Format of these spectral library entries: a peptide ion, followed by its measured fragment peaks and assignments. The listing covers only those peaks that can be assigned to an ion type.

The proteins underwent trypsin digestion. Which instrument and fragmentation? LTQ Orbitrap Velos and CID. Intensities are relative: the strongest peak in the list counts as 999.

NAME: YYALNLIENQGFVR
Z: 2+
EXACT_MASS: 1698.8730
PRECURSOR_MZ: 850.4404
#Mass|INTENSITY|Annotation
274.187|98|y2
299.139|151|a2
398.171|240|b3
421.254|213|y3
478.277|535|y4
483.259|94|a4
511.254|87|b4
606.334|226|y5
608.272|256|b5-NH3
625.295|91|b5
687.381|168|y12++
720.375|932|y6
738.379|471|b6
831.407|540|y7-H2O
834.439|575|b7-NH3
962.505|999|y8
980.510|171|b8
1075.589|333|y9
1189.632|558|y10
1205.584|108|b10-NH3
1222.609|206|b10
1279.638|85|b11
1302.713|110|y11
1373.749|101|y12
1426.700|161|b12
1525.766|238|b13
Certainty: 0.99